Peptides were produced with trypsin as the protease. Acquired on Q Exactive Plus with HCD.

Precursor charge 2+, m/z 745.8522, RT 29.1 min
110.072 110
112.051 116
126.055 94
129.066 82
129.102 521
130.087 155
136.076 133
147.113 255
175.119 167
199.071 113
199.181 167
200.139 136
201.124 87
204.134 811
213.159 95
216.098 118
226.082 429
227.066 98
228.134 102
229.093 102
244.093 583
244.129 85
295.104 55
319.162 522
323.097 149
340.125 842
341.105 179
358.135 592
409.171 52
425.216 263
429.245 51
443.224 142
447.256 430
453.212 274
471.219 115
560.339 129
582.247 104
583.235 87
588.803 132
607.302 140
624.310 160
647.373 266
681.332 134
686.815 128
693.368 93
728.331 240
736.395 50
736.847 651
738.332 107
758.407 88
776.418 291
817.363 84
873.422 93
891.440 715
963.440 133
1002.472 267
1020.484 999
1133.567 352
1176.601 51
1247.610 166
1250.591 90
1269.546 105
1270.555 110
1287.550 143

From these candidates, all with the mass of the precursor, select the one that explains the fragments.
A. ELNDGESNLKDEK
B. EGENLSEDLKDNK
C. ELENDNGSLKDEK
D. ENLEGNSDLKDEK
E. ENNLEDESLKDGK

ENNLEDESLKDGK, labeled E. Matched b and y fragment ions: 2 for A, 2 for B, 3 for C, 5 for D and 16 for E.

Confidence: good
Labelled peaks:
129.102  y(1)-H2O
130.087  y(1)-NH3
147.113  y(1)
200.139  internal NL-CO
201.124  internal SL
204.134  y(2)
216.098  a(2)
226.082  b(2)-H2O
227.066  b(2)-NH3
228.134  internal NL
229.093  internal NN
244.093  b(2)
244.129  internal KD
319.162  y(3)
340.125  b(3)-H2O
358.135  b(3)
429.245  y(4)-H2O
443.224  a(4)
447.256  y(4)
453.212  b(4)-H2O
471.219  b(4)
560.339  y(5)
582.247  b(5)-H2O
583.235  b(5)-NH3
624.310  y(11)²⁺
647.373  y(6)
681.332  y(12)²⁺
736.847  precursor-H2O²⁺
758.407  y(7)-H2O
776.418  y(7)
891.440  y(8)
1002.472  y(9)-H2O
1020.484  y(9)
1133.567  y(10)
1247.610  y(11)